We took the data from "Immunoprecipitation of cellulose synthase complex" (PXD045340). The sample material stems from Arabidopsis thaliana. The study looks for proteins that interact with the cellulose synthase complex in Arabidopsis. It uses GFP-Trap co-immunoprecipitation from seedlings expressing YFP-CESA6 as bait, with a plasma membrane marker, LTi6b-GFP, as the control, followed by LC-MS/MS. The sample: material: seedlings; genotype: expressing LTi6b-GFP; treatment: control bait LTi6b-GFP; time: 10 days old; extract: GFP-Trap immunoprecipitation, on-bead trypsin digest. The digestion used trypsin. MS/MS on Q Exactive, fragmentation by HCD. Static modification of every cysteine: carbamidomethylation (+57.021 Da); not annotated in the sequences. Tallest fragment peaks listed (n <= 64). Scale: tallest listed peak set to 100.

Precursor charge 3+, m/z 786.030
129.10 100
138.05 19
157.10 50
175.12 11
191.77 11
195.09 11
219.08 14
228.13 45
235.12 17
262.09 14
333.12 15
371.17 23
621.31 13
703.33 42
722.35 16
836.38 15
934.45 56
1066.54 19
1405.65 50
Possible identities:
- GVAM(+15.99)NPVEHPHGGGNHQHIGHAS (confidence 90%)
PTMs: oxidation on M4; Formula: C98H146N36O31S; Bonds covered: 6 of 22; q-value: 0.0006; Peptide ends: one end was not made by the enzyme; Residues the ladder does not order: G1-V2, M4-V7, E8-H9, P10-Q17, H18-I19, G20-S23
Peak labels: 129.10 -> a2, 157.10 -> b2, 1405.65 -> y14, 228.13 -> b3, 703.33 -> y14^2, 371.17 -> y4, 235.12 -> internal HP, 333.12 -> internal AM(+15.99)N, 836.38 -> y16^2, 262.09 -> internal M(+15.99)N, 219.08 -> internal AM(+15.99), 621.31 -> y6, 195.09 -> internal HG